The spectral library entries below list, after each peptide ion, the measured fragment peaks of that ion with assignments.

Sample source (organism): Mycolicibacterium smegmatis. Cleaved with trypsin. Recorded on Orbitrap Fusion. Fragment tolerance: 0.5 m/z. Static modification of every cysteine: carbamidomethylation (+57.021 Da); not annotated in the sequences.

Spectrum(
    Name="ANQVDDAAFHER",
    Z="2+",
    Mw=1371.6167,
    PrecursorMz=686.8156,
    ms2={129.17: 77, 147.11: 65, 149.07: 54, 167.03: 18, 169.12: (20, "b2-NH3"), 171.15: 24, 175.10: (41, "y1"), 183.16: 49, 186.15: (56, "b2"), 199.20: 58, 201.07: 29, 203.15: 27, 218.31: 21, 221.16: 49, 223.06: 26, 225.04: 23, 226.12: 33, 227.18: 107, 243.12: 36, 244.21: 49, 245.19: 33, 258.11: 38, 276.19: 42, 296.16: (90, "b3-H2O"), 297.02: 31, 314.12: (48, "b3"), 341.06: 58, 355.09: 115, 357.16: 44, 359.05: 60, 359.98: 45, 360.95: 64, 373.23: 1000, 424.06: 23, 429.11: 25, 430.07: 42, 431.07: 38, 441.20: (38, "y3"), 444.32: 18, 468.40: 25, 486.36: 146, 500.89: 48, 557.03: 19, 572.39: 22, 585.51: 59, 587.34: 31, 588.22: (32, "y4"), 599.34: 18, 642.43: 33, 656.61: 23, 659.35: (44, "y5"), 661.56: 21, 668.48: 29, 677.61: 33, 730.39: (66, "y6"), 774.42: 29, 845.46: (85, "y7"), 943.39: (18, "y8-NH3"), 960.44: (152, "y8"), 1056.53: 21, 1059.58: (59, "y9"), 1145.66: 20, 1170.53: 28, 1187.52: 20}
)
How sure: confident, 99%

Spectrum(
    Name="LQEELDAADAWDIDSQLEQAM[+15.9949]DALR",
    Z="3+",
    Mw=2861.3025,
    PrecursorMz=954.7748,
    ms2={130.13: 380, 143.17: 494, 159.04: (896, "immonium W"), 171.11: 338, 175.14: (1000, "y1"), 187.12: 341, 201.11: 356, 229.13: 486, 240.18: 281, 242.16: (707, "b2"), 254.25: 324, 258.11: 859, 285.11: 331, 288.28: (408, "y2"), 300.13: 406, 302.18: 402, 312.23: 354, 326.16: 548, 340.42: 364, 355.22: 352, 359.20: (556, "y3"), 371.23: (312, "b3"), 372.16: 326, 373.19: 321, 387.29: 298, 456.26: 316, 474.18: (544, "y4"), 482.17: 403, 487.19: 312, 488.14: 386, 496.38: 395, 540.24: 284, 557.24: 435, 613.29: (328, "b5"), 621.39: (450, "y5"), 628.38: 613, 629.32: 444, 668.38: 348, 691.28: 321, 692.31: (570, "y6"), 745.42: 300, 777.25: 282, 820.43: (364, "y7"), 873.42: 363, 885.44: 611, 896.48: 503, 900.19: 296, 949.41: (582, "y8"), 950.34: (414, "y8 M+1"), 978.91: 352, 986.47: 362, 987.55: 488, 999.46: 338, 1028.48: 369, 1056.51: (432, "b10"), 1062.53: (646, "y9"), 1110.55: 296, 1170.69: 417, 1174.20: 365, 1238.76: 317, 1241.82: 353, 1242.73: 355, 1312.75: 286, 1392.77: (293, "y12")}
)
How sure: confident, 99%

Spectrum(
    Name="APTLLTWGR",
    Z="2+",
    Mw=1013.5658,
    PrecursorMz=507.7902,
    ms2={120.22: 310, 121.24: 69, 129.05: 70, 130.05: 104, 136.08: 58, 141.04: (434, "a2"), 143.13: 59, 157.05: (76, "y1-H2O"), 159.10: (227, "immonium W"), 169.09: (206, "b2"), 170.16: 65, 171.11: 194, 175.14: (269, "y1"), 181.11: 129, 185.16: 77, 187.11: 194, 197.12: 77, 199.15: 213, 200.08: 65, 213.05: 61, 214.15: 58, 215.15: (174, "y2-NH3"), 219.13: 750, 232.15: (198, "y2"), 233.17: 135, 247.04: 140, 270.12: (137, "b3"), 285.24: 124, 294.18: 124, 312.21: 125, 329.33: 72, 337.11: 70, 345.12: 65, 354.18: 164, 355.26: 95, 371.30: 251, 383.25: (77, "b4"), 401.12: (56, "y3-NH3"), 407.18: 84, 411.27: 68, 418.20: (234, "y3"), 462.18: 81, 490.32: 61, 496.29: (87, "b5"), 499.35: 64, 502.24: (76, "y4-NH3"), 519.33: (693, "y4"), 520.29: (94, "y4 M+1"), 545.47: 58, 598.32: 80, 632.33: (617, "y5"), 633.41: (129, "y5 M+1"), 639.38: 64, 655.40: 482, 656.35: 59, 745.41: (541, "y6"), 746.42: (97, "y6 M+1"), 768.48: 1000, 769.40: 190, 828.52: (71, "y7-H2O"), 846.54: (658, "y7"), 847.48: (201, "y7 M+1"), 867.44: 82, 868.52: 70}
)
How sure: confident, 99%